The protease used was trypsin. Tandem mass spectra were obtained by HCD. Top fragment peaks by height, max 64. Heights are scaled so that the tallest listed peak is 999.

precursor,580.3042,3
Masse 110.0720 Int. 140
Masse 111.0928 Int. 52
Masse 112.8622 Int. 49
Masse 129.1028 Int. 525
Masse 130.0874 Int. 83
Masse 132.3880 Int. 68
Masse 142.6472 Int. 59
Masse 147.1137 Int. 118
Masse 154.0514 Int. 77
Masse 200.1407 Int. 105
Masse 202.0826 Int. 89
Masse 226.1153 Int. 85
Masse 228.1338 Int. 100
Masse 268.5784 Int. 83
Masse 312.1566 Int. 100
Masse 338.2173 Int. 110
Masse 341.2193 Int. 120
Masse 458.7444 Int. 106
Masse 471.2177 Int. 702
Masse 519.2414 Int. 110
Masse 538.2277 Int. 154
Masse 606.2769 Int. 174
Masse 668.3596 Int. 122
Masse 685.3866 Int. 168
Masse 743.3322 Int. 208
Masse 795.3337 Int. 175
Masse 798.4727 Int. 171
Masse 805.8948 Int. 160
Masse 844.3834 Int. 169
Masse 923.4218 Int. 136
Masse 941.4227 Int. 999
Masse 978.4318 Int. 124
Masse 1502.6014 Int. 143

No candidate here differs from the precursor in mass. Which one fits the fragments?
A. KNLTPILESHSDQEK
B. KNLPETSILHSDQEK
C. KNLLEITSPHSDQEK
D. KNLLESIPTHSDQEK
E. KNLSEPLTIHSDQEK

D
Ion matches (b and y): 6 for A, 6 for B, 6 for C, 11 for D and 6 for E.

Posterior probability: 99%
Annotation:
y1: 147.11
y4: 519.24
y5: 606.28
y6: 743.33
y7: 844.38
y8: 941.42
y8²⁺: 471.22
y14²⁺: 805.89
b6: 685.39
b7: 798.47
b12²⁺: 668.36
y1-H2O: 129.10
y1-NH3: 130.09
y8-H2O: 923.42
b2-NH3: 226.12
b3-H2O: 338.22
NL-CO internal: 200.14
NL internal: 228.13
NLL internal: 341.22
PTHSD internal: 538.23
imm H: 110.07